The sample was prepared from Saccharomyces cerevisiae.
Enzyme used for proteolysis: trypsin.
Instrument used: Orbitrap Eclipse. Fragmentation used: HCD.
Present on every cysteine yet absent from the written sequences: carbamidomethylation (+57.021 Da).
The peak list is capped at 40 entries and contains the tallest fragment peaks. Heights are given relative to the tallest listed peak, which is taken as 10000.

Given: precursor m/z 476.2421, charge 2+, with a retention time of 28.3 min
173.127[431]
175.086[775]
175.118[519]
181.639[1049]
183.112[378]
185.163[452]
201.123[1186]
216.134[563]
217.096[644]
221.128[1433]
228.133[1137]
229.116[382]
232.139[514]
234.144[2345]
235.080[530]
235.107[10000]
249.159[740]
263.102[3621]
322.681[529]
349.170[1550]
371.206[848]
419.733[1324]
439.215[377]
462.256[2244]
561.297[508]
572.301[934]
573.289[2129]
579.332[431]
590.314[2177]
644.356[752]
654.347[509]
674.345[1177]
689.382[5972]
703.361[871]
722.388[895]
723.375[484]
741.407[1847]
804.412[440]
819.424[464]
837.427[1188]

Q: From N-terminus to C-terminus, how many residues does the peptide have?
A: It contains 8 residues.

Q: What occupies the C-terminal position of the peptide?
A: K (lysine).

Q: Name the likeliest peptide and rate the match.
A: DFVQLDSK
Probability: 0.99

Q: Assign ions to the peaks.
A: 234.144 = y(2) | 349.170 = y(3) | 462.256 = y(4) | 590.314 = y(5) | 689.382 = y(6) | 263.102 = b(2) | 216.134 = y(2)-H2O | 572.301 = y(5)-H2O | 573.289 = y(5)-NH3 | 819.424 = y(7)-NH3 | 235.107 = a(2) | 201.123 = LD-CO internal | 228.133 = VQ internal | 229.116 = LD internal

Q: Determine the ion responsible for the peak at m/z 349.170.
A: The ion y(3) accounts for m/z 349.170: the last 3 residues (DSK), charge 1+.

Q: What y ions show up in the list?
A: y2, y3, y4, y5 and y6.

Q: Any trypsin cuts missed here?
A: No.